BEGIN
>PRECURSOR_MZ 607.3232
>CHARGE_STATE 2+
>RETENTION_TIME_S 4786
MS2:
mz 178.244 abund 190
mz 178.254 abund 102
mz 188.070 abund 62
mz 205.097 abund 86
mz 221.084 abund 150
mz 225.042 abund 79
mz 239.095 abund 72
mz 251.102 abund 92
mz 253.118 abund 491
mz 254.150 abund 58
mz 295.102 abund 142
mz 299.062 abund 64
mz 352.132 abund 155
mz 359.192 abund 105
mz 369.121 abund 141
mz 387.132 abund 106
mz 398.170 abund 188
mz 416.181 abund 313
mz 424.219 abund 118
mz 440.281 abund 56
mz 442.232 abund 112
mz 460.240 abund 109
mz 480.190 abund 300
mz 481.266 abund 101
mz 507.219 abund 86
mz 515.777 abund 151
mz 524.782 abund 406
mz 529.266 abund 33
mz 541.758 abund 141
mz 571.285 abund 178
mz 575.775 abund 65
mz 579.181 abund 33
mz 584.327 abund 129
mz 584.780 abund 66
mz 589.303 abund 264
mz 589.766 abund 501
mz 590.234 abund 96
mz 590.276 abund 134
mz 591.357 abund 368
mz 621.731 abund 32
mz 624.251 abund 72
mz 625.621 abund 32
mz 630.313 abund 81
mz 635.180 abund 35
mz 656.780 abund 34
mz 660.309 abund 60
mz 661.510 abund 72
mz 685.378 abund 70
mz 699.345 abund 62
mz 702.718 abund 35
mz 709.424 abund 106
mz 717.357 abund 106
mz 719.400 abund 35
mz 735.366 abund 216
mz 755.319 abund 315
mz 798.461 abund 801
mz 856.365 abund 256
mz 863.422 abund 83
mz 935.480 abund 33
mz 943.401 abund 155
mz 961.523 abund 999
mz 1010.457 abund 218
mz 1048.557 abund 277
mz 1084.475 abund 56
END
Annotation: {"y2 +SF": 253.118, "y3 +Y": 416.181, "y4 +L": 529.266, "y5 +T": 630.313, "b4": 584.327, "b5 +T": 685.378, "b6 +L": 798.461, "b7 +Y": 961.523, "b7++": 481.266, "b8 +S": 1048.557, "b8++": 524.782, "y3-H2O": 398.170, "b8-H2O++": 515.777}
What it could be:
- RLWQTLYSF, probability 99%
Modified residues: none | Calculated monoisotopic mass: 1212.6291 Da | Error: +2.2 ppm | Bonds covered: 5 of 8 | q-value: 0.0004 | Protein's organism: Homo sapiens | Precursor neutral mass: 1212.632 Da | Residues whose order the peaks leave open: R1-Q4
Probable second peptide in the scan: ASLSTFQQM(ox)W (2+), giving y1 205.097, y2 352.132, b4 359.192, b5 460.240, y3 480.190, b7 735.366, y5 755.319, y6 856.365, b8 863.422, y7 943.401, b9 1010.457

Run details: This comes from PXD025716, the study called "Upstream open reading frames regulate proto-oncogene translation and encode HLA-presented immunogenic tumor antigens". Organism of origin: Homo sapiens. Conditions of this sample: material: CD34-enriched hematopoietic progenitor cells from mobilized blood; clinical group: benign (no hematological malignancy); extract: HLA class I peptides (W6/32 immunoaffinity); method: nano-LC-MS/MS, Orbitrap Fusion Lumos, CID, positive. Data were acquired on peptides that had not been treated with a protease. The method of fragmentation was CID.